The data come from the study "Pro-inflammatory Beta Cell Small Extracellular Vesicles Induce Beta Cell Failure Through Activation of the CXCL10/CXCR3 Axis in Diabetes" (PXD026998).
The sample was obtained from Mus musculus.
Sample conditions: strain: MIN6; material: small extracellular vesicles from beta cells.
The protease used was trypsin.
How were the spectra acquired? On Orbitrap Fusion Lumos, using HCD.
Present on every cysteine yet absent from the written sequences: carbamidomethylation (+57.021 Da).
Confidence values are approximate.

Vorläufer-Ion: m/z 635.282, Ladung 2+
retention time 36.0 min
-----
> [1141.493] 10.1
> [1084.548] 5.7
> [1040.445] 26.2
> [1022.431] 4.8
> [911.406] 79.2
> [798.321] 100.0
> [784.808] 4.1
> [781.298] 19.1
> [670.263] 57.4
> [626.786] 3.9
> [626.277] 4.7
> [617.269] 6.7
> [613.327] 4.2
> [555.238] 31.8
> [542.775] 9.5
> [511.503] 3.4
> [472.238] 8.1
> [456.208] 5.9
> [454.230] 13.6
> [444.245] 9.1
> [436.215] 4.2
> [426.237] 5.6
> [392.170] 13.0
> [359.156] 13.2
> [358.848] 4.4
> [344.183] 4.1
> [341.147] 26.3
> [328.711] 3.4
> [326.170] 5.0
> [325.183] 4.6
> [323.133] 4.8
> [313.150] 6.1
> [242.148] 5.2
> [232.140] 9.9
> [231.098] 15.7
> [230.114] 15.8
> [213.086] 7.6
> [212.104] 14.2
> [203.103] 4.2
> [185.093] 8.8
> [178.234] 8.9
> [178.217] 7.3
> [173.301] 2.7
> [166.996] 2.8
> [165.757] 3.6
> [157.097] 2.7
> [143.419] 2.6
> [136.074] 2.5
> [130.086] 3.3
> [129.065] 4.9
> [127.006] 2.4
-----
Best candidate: GATELQDYCGR
Confidence: 99%
Alternatives: none close
Formula: C51H80N16O20S; Theoretical neutral mass: 1268.5456 Da; Intensity explained: 82%; Bonds covered: 8 of 10; Protein: Galectin-3-binding protein (Lgals3bp, Q07797); Residues: 235-245; Neutral mass: 1268.549 Da
Marked peaks: 129.065 [b2], 136.074 [imm(Y)], 203.103 [int TE-CO], 212.104 [b3-H2O], 213.086 [int TE-H2O], 230.114 [b3], 231.098 [int TE], 232.140 [y2], 242.148 [int LQ], 326.170 [int TEL-H2O], 341.147 [b4-H2O], 344.183 [int TEL], 359.156 [b4], 392.170 [y3], 444.245 [a5], 454.230 [b5-H2O], 456.208 [y7²⁺], 472.238 [b5], 555.238 [y4], 626.277 [precursor-H2O²⁺], 670.263 [y5], 781.298 [y6-NH3], 798.321 [y6], 911.406 [y7], 1022.431 [y8-H2O], 1040.445 [y8], 1141.493 [y9]